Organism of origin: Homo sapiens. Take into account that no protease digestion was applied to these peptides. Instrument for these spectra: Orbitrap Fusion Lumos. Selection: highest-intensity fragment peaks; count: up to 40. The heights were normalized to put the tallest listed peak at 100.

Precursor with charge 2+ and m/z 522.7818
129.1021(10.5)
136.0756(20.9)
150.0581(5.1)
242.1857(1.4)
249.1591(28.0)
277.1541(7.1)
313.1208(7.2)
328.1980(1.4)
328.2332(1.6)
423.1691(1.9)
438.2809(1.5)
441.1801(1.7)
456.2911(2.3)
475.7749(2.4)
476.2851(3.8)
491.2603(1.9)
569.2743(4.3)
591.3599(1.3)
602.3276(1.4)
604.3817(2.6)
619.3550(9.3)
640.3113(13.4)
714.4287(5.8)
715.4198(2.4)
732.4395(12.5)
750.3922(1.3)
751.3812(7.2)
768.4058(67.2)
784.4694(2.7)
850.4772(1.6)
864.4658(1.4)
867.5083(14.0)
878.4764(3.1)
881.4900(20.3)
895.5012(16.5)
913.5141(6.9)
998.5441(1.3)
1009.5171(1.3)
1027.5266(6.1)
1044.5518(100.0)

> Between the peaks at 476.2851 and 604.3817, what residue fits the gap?
Subtraction gives 128.0966, which matches the residue mass of lysine (K) (128.0950).

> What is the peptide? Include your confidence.
YLKAKQYM
How sure: confident, 99%

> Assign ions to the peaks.
ion	m/z
imm(Y)	136.0756
y1	150.0581
LK internal	242.1857
a2	249.1591
b2	277.1541
y2	313.1208
AKQ internal	328.1980
KAK internal	328.2332
y3-H2O	423.1691
y3	441.1801
KAKQ internal	456.2911
b4	476.2851
AKQY internal	491.2603
y4	569.2743
b5	604.3817
y5	640.3113
b6-H2O	714.4287
b6	732.4395
y6-NH3	751.3812
y6	768.4058
y7-NH3	864.4658
a7	867.5083
b7-NH3	878.4764
y7	881.4900
b7	895.5012
prec	1044.5518

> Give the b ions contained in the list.
b2, b4, b5, b6 and b7.

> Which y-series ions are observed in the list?
y1, y2, y3, y4, y5, y6 and y7.

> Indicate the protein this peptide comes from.
Mitochondrial import receptor subunit TOM70 (TOMM70, O94826), residues 298 to 305.

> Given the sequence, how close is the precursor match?
The calculated m/z comes out at 522.7810, for an error of +1.6 ppm.